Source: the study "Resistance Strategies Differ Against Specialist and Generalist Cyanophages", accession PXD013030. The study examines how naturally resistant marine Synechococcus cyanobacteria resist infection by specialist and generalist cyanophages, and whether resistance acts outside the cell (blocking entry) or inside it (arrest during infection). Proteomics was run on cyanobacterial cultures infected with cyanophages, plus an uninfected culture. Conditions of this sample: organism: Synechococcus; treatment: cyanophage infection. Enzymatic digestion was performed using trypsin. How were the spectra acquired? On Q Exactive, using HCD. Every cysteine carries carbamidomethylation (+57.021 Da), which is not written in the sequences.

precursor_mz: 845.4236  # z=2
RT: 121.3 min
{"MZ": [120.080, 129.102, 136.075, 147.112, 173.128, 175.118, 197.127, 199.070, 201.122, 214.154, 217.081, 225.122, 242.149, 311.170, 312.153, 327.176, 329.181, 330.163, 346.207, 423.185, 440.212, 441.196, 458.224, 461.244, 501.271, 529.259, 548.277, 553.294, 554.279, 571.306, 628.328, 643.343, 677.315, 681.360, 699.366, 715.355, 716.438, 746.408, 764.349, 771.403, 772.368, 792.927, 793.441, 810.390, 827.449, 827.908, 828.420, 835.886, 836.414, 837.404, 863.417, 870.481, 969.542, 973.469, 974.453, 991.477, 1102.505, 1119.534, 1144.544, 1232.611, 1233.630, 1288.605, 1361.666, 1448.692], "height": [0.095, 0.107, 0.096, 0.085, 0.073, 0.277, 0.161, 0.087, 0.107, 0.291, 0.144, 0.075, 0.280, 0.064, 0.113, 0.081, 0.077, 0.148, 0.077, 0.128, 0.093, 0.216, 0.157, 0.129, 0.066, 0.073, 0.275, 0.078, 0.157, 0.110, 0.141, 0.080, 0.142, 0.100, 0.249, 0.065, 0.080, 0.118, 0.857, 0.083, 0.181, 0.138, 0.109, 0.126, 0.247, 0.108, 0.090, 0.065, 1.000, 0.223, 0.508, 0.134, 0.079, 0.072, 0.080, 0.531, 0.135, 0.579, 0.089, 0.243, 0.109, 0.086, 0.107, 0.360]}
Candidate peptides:
* QLSELQQVSESGSAAR	99%
Molecular formula: C68H116N22O28 | Precursor mass error: -0.2 ppm | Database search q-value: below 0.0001 | Precursor neutral mass: 1688.833 Da
Fragment matches:
* 175.12 = y1
* 461.24 = y5
* 548.28 = y6
* 677.32 = y7
* 764.35 = y8
* 863.42 = y9
* 991.48 = y10
* 1119.53 = y11
* 1232.61 = y12
* 1361.67 = y13
* 1448.69 = y14
* 242.15 = b2
* 329.18 = b3
* 458.22 = b4
* 571.31 = b5
* 699.37 = b6
* 973.47 = y10-18
* 974.45 = y10-17
* 1102.51 = y11-17
* 225.12 = b2-17
* 311.17 = b3-18
* 312.15 = b3-17
* 440.21 = b4-18
* 441.20 = b4-17
* 553.29 = b5-18
* 554.28 = b5-17
* 681.36 = b6-18
* 810.39 = b7-17
* 214.15 = a2
* 836.41 = parent-18(2+)
* 173.13 = internal LS-28
* 199.07 = internal SE-18
* 201.12 = internal LS
* 217.08 = internal SE
* 330.16 = internal LSE